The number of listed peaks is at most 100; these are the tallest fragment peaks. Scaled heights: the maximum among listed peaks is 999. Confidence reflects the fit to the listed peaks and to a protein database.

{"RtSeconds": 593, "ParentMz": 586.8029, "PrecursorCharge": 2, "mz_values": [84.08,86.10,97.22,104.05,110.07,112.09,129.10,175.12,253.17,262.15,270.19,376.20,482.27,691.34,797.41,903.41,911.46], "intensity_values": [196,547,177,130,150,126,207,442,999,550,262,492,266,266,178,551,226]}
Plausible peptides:
#1 LRPDTVN[+0.9840]NSR - 75%
#2 LRPDTVNN[+0.9840]SR - 20%
The doubt is over which residue is modified.
Protein match: Signal recognition particle protein (ffh, Q1D2W0); Species: Myxococcus xanthus; Precursor neutral mass: 1171.591 Da
Fragment annotation (top candidate): y1 = 175.12, y2 = 262.15, y3 = 376.20, y6 = 691.34, y8 = 903.41, b2 = 270.19, b4 = 482.27, b8 = 911.46, b2-NH3 = 253.17, immonium L/I = 86.10, immonium R-NH3 = 112.09

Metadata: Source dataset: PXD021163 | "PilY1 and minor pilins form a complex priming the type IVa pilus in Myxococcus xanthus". The origin of the sample is Myxococcus xanthus DK 1622. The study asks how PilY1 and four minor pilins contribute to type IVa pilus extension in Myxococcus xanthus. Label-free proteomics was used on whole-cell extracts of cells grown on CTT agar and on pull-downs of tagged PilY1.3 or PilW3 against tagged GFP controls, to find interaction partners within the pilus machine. The sample: strain: DK1622 derivative. The protein sample was treated with trypsin for digestion. Instrument | Q Exactive.